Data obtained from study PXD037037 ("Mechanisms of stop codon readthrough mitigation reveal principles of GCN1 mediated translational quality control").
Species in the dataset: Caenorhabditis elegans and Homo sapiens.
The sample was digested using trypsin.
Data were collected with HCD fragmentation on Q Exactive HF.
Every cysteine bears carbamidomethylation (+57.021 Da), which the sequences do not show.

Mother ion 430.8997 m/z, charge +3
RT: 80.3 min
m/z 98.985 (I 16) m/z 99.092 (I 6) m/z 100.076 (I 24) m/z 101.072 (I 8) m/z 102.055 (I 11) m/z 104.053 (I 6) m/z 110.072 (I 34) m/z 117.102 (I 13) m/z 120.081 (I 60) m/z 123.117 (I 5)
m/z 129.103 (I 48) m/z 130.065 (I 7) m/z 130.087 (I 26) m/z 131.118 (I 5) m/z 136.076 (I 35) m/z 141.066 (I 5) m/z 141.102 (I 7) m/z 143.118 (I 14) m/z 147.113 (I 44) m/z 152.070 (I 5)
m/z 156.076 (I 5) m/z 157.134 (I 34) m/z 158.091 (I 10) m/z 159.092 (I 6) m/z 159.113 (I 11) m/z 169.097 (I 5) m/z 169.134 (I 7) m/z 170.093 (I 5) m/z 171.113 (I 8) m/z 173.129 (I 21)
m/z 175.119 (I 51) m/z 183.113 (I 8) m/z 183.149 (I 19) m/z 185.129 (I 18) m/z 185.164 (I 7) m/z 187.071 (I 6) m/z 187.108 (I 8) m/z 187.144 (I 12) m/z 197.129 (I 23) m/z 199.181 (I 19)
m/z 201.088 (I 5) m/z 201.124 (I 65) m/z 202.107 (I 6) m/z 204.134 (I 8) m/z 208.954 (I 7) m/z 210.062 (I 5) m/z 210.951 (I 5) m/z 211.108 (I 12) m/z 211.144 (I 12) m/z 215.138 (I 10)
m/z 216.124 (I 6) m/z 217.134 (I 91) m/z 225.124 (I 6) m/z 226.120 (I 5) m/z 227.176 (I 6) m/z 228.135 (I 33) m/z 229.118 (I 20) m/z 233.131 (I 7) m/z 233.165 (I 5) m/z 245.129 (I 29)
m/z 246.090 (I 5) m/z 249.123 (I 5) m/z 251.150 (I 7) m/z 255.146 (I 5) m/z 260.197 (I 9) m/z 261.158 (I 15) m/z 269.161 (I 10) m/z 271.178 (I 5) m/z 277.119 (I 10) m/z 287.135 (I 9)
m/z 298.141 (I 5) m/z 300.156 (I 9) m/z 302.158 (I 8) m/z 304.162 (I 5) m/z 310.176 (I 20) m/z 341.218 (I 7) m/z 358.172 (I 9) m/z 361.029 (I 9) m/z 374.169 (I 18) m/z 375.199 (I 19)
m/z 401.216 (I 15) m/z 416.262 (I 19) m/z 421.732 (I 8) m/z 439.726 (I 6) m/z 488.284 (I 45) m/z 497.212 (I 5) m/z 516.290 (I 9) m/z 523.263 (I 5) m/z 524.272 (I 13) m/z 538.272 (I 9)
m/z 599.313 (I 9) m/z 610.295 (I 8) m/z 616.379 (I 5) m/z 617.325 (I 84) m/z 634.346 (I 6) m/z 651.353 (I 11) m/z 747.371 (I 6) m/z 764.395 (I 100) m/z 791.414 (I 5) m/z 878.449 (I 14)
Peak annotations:
y2	269.161
y7	791.414
y8	878.449
y8^2	439.726
b2	185.129
b3	300.156
y2-H2O	251.150
a2	157.134
immonium Q	101.072
immonium H	110.072
Peptide: LADISSGQHLHI (confidence 90%)
Calculated monoisotopic mass: 1289.6728 Da; Explained intensity: 9%; Backbone bonds with an ion: 5 of 11; From protein: V-type proton ATPase 116 kDa subunit a 4 (vha-7, B2MZD0); Position in protein: 1199-1210; Organism: Caenorhabditis elegans; Observed mass: 1289.677 Da